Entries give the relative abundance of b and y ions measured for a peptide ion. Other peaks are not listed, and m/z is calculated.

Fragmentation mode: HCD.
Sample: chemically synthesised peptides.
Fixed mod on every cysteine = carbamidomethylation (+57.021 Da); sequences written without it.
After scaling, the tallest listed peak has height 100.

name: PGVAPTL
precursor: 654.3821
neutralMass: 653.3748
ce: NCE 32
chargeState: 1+
peakList:
  155.081: 26  # b2
  233.150: 16  # y2
  254.150: 78  # b3
  325.187: 72  # b4
  330.202: 100  # y3
  401.239: 26  # y4
  422.240: 9  # b5
  523.287: 6  # b6

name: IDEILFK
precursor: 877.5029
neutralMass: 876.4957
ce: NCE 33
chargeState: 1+
peakList:
  147.113: 11  # y1
  229.118: 22  # b2
  294.181: 33  # y2
  358.161: 100  # b3
  407.265: 31  # y3
  471.245: 62  # b4
  520.349: 9  # y4
  584.329: 9  # b5
  649.392: 12  # y5
  731.397: 2  # b6
  764.419: 4  # y6

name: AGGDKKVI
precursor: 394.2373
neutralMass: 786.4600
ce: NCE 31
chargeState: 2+
peakList:
  129.066: 36  # b2
  132.102: 75  # y1
  186.087: 9  # b3
  231.170: 9  # y2
  301.114: 17  # b4
  328.690: 16  # b7 2+
  330.208: 25  # y6 2+
  358.719: 100  # y7 2+
  359.265: 13  # y3
  429.209: 8  # b5
  487.360: 11  # y4
  557.304: 39  # b6
  656.373: 40  # b7
  659.409: 9  # y6
  716.430: 15  # y7

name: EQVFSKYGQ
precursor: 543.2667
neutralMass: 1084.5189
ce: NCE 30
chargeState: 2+
peakList:
  147.076: 21  # y1
  204.098: 8  # y2
  258.108: 53  # b2
  357.177: 11  # b3
  365.182: 8  # y6 2+
  367.161: 11  # y3
  414.716: 3  # y7 2+
  495.256: 22  # y4
  582.288: 85  # y5
  729.357: 100  # y6
  828.425: 50  # y7
  939.457: 3  # b8
  956.484: 2  # y8

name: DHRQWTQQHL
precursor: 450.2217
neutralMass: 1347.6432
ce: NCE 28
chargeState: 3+
peakList:
  132.102: 42  # y1
  205.101: 10  # b3 2+
  253.093: 64  # b2
  263.143: 3  # y4 2+
  269.130: 26  # b4 2+
  269.161: 75  # y2
  313.666: 7  # y5 2+
  362.170: 38  # b5 2+
  406.706: 3  # y6 2+
  409.194: 19  # b3
  412.694: 28  # b6 2+
  476.723: 51  # b7 2+
  525.278: 22  # y4
  537.253: 25  # b4
  540.752: 100  # b8 2+
  548.786: 97  # y8 2+
  609.282: 44  # b9 2+
  617.315: 7  # y9 2+
  626.326: 56  # y5
  723.332: 11  # b5
  812.405: 10  # y6
  824.380: 7  # b6
  952.438: 15  # b7
  1080.497: 15  # b8

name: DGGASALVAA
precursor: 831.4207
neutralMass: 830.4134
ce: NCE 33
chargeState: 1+
peakList:
  301.114: 18  # b4
  388.146: 12  # b5
  459.183: 64  # b6
  572.267: 100  # b7
  671.336: 45  # b8
  742.373: 18  # b9

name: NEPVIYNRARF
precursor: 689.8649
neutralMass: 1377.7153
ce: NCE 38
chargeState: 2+
peakList:
  166.086: 1  # y1
  244.093: 31  # b2
  322.187: 3  # y2
  341.146: 17  # b3
  393.224: 6  # y3
  413.720: 2  # y6 2+
  440.214: 5  # b4
  470.262: 5  # y7 2+
  519.796: 1  # y8 2+
  549.326: 1  # y4
  553.298: 2  # b5
  568.322: 100  # y9 2+
  607.325: 5  # b10 2+
  632.844: 5  # y10 2+
  663.369: 3  # y5
  826.432: 5  # y6
  939.516: 5  # y7
  986.505: 1  # b8
  1038.584: 3  # y8
  1057.542: 1  # b9
  1135.637: 11  # y9

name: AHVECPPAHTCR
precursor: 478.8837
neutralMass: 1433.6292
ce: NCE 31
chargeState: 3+
peakList:
  175.119: 5  # y1
  209.103: 100  # b2
  287.132: 14  # y4 2+
  299.126: 3  # b5 2+
  308.172: 18  # b3
  335.150: 5  # y2
  347.652: 3  # b6 2+
  371.177: 15  # y6 2+
  419.703: 91  # y7 2+
  436.197: 22  # y3
  437.214: 8  # b4
  499.718: 26  # y8 2+
  500.227: 12  # b9 2+
  564.240: 8  # y9 2+
  573.256: 31  # y4
  597.245: 27  # b5
  613.774: 22  # y10 2+
  644.293: 20  # y5
  682.303: 3  # y11 2+
  694.298: 3  # b6
  741.346: 45  # y6
  791.350: 2  # b7
  838.399: 58  # y7
  862.388: 2  # b8
  998.430: 8  # y8
  999.447: 4  # b9
  1127.472: 2  # y9

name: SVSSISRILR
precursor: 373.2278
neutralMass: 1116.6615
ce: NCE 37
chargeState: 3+
peakList:
  175.119: 88  # y1
  187.108: 16  # b2
  288.203: 20  # y2
  322.714: 6  # y5 2+
  379.256: 8  # y6 2+
  401.287: 14  # y3
  422.772: 18  # y7 2+
  466.288: 100  # y8 2+
  515.822: 4  # y9 2+

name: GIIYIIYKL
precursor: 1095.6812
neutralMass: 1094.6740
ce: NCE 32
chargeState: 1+
peakList:
  171.113: 4  # b2
  260.197: 16  # y2
  284.197: 66  # b3
  423.260: 9  # y3
  447.260: 100  # b4
  536.344: 11  # y4
  560.344: 65  # b5
  649.428: 5  # y5
  673.428: 16  # b6
  812.492: 4  # y6
  836.492: 3  # b7

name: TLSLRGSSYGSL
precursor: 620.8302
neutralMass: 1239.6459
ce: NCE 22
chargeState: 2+
peakList:
  132.102: 29  # y1
  215.139: 62  # b2
  219.134: 54  # y2
  276.155: 34  # y3
  302.171: 9  # b3
  415.255: 1  # b4
  439.219: 21  # y4
  483.256: 4  # b9 2+
  511.767: 16  # b10 2+
  513.764: 17  # y10 2+
  526.251: 12  # y5
  555.283: 68  # b11 2+
  570.306: 5  # y11 2+
  571.356: 18  # b5
  613.283: 1  # y6
  628.378: 3  # b6
  670.304: 9  # y7
  715.410: 21  # b7
  802.442: 30  # b8
  826.405: 11  # y8
  939.489: 10  # y9
  965.505: 61  # b9
  1022.527: 54  # b10
  1026.521: 100  # y10
  1109.559: 32  # b11

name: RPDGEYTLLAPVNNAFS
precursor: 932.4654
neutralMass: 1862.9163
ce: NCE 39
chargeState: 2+
peakList:
  253.118: 16  # y2
  254.161: 27  # b2
  369.188: 100  # b3
  426.210: 9  # b4
  466.727: 9  # b8 2+
  523.269: 9  # b9 2+
  555.252: 16  # b5
  558.788: 6  # b10 2+
  718.315: 7  # b6
  748.362: 6  # y7
  819.363: 28  # b7
  932.447: 61  # b8
  1045.531: 76  # b9
  1116.568: 98  # b10
  1213.621: 3  # b11
  1312.690: 10  # b12
  1426.733: 6  # b13
  1540.775: 2  # b14
  1611.812: 1  # b15

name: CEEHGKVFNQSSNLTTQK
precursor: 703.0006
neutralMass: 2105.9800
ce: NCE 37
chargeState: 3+
peakList:
  147.113: 46  # y1
  275.171: 43  # y2
  290.081: 70  # b2
  376.219: 89  # y3
  419.123: 41  # b3
  477.267: 62  # y4
  494.221: 41  # b8 2+
  556.182: 41  # b4
  590.351: 16  # y5
  613.203: 38  # b5
  615.272: 10  # b10 2+
  704.394: 28  # y6
  741.298: 64  # b6
  759.326: 36  # b13 2+
  791.426: 68  # y7
  840.367: 43  # b7
  878.458: 100  # y8
  987.435: 51  # b8
  1006.516: 28  # y9
  1120.559: 13  # y10

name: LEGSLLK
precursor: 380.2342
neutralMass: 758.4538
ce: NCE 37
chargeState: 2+
peakList:
  147.113: 78  # y1
  243.134: 23  # b2
  260.197: 100  # y2
  300.155: 3  # b3
  373.281: 16  # y3
  387.187: 16  # b4
  460.313: 9  # y4
  517.334: 40  # y5
  646.377: 27  # y6